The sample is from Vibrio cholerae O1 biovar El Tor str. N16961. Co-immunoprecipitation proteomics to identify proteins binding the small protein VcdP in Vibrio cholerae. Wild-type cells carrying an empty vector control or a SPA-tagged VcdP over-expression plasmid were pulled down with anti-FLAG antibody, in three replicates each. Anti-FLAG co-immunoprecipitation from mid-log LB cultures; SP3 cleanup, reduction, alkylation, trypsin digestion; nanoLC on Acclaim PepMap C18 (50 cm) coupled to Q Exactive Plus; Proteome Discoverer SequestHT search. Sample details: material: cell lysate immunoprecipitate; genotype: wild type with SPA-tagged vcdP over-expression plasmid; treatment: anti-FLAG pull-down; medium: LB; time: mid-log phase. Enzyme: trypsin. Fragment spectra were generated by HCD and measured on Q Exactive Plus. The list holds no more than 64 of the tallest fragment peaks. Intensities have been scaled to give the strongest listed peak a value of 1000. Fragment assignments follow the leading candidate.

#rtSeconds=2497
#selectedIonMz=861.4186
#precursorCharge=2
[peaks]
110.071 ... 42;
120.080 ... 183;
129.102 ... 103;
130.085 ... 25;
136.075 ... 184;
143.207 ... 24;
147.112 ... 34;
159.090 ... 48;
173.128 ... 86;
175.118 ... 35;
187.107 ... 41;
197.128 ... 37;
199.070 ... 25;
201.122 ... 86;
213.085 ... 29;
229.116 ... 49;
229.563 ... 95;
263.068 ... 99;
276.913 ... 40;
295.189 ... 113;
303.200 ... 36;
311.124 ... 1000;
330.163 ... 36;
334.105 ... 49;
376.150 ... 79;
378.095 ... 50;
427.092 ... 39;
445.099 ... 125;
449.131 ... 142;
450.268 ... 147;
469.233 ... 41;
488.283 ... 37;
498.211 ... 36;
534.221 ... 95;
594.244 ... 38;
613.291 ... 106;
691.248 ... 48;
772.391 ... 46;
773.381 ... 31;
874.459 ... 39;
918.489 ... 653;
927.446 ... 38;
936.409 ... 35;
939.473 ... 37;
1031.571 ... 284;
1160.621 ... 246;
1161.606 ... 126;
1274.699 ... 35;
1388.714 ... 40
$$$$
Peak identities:
  120.080 imm(F)
  129.102 y1-H2O
  130.085 y1-NH3
  147.112 y1
  303.200 y3
  334.105 b3
  376.150 internal M(+15.99)DL
  378.095 internal DM(+15.99)D
  449.131 b4
  450.268 y4
  691.248 b6
  918.489 y8
  1031.571 y9
  1160.621 y10
  1388.714 y12
Proposed peptide: ADM(+15.99)DLELPEEIFGVK
How sure: confident, 99%
Lower-ranked matches: none in contention
Mods: oxidation on M3; Chemical formula: C76H120N16O27S; Calculated monoisotopic mass: 1720.8230 Da; Bonds covered: 8 of 14; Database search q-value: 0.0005; Protein: Na(+)-translocating NADH-quinone reductase subunit F (nqrF, Q9X4Q8); Residues: 117-131; Species: Vibrio cholerae; Precursor neutral mass: 1720.823 Da; Residues the ladder does not order: A1-M3, P8-I11, G13-V14